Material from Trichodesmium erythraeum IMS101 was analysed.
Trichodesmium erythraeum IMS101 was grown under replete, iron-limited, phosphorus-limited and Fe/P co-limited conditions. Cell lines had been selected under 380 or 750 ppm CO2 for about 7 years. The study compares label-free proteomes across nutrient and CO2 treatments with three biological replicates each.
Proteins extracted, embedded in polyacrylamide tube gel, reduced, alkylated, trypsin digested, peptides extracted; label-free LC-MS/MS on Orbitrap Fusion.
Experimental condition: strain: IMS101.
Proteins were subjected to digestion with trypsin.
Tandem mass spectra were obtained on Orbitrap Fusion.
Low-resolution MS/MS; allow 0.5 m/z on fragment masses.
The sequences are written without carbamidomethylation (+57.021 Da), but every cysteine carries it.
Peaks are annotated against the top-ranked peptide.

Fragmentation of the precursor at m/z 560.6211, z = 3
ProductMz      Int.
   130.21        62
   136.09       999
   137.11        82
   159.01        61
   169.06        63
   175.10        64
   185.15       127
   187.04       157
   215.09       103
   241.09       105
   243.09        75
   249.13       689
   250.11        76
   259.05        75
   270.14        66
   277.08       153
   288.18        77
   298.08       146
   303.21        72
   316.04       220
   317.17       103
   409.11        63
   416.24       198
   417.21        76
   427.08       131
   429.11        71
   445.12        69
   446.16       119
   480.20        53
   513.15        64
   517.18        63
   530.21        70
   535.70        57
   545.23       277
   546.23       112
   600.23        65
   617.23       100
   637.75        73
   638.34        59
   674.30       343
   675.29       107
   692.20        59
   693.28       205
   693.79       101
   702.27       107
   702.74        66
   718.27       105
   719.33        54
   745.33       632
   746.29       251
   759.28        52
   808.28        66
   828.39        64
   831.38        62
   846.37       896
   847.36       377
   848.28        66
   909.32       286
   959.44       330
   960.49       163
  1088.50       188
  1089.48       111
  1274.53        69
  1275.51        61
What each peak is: 303.21 -> y2; 416.24 -> y3; 545.23 -> y4; 674.30 -> y5; 745.33 -> y6; 846.37 -> y7; 959.44 -> y8; 480.20 -> y8++; 1088.50 -> y9; 1274.53 -> y11; 637.75 -> y11++; 702.27 -> y12++; 277.08 -> b2; 828.39 -> y7-H2O; 535.70 -> y9-H2O++; 600.23 -> y10-H2O++; 259.05 -> b2-H2O; 445.12 -> b4-H2O; 446.16 -> b4-NH3; 249.13 -> a2; 693.28 -> y12-H2O++ or a6; 136.09 -> immonium Y; 417.21 -> y3 13C; 546.23 -> y4 13C; 675.29 -> y5 13C; 746.29 -> y6 13C; 847.36 -> y7 13C; 960.49 -> y8 13C; 1089.48 -> y9 13C; 1275.51 -> y11 13C
Peptide candidates:
1) YLEGEELTAEEIRK (prob. 99%)
Mass error: +0.1 ppm; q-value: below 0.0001; Protein match: Elongation factor G 1 (fusA1, Q118Z3); Position in protein: 229-242; Species: Trichodesmium erythraeum; Observed mass: 1678.841 Da